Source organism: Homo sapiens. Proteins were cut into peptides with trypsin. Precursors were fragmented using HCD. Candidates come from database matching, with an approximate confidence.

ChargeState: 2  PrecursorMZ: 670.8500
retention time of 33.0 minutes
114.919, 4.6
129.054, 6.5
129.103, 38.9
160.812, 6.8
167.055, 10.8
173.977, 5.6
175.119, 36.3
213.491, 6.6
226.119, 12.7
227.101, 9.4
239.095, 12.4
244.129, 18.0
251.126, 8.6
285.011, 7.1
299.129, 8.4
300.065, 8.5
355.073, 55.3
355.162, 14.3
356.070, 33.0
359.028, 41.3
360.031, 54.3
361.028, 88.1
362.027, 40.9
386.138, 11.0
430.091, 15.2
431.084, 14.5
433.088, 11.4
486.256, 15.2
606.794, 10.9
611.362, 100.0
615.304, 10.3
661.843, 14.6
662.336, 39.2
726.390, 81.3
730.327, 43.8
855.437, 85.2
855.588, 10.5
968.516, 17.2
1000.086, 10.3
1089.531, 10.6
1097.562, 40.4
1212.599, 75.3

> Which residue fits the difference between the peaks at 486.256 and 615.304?
Observed difference: 129.048. Matching residue: glutamate (E). Residue mass: 129.043.

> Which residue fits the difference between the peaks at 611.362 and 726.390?
Gap 115.028: asparagine (N) with deamidation, residue mass 115.027.

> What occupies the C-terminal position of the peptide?
Residue: arginine (R).

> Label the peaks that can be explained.
611.362 is y5 | 855.437 is y7 | 726.390 is y6 | 1212.599 is y10 | 730.327 is b6 | 1097.562 is y9 | 662.336 is parent-NH3^2+ | 175.119 is y1 | 244.129 is b2 | 968.516 is y8 | 486.256 is b4 | 661.843 is parent-H2O^2+ | 355.162 is b3-H2O | 226.119 is b2-H2O | 606.794 is y10^2+ | 615.304 is b5 | 227.101 is b2-NH3

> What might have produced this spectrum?
  KDEIEN[+0.9840]SIVHR 99%

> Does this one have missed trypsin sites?
It contains 1, located after K1.